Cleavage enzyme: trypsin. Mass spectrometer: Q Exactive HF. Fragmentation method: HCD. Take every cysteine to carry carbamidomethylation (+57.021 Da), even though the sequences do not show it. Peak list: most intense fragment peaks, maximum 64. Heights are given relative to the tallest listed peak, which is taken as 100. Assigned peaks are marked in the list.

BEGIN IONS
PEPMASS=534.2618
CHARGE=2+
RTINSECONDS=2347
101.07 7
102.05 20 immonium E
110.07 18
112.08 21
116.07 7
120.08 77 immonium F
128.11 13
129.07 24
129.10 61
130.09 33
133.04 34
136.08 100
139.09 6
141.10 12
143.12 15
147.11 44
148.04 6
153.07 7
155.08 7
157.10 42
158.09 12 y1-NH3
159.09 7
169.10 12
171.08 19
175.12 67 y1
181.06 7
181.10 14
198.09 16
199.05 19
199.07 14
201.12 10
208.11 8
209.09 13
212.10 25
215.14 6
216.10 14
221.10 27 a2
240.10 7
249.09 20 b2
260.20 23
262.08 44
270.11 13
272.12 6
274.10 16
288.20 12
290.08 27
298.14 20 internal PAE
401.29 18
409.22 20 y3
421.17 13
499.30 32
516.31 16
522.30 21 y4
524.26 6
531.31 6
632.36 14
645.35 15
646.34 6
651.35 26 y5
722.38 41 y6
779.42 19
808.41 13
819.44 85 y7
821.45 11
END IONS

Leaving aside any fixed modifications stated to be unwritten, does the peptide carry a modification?
Yes, record oxidation on M1.

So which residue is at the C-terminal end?
Arginine, written R.

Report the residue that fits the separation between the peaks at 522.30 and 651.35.
The gap amounts to 129.05; the matching residue is glutamate (E) at residue mass 129.04.

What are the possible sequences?
1. M(ox)TPAEIFSR | 0.99

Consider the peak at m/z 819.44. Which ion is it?
m/z: 819.44 | Ion: y7 | Description: the last 7 residues (PAEIFSR), charge 1+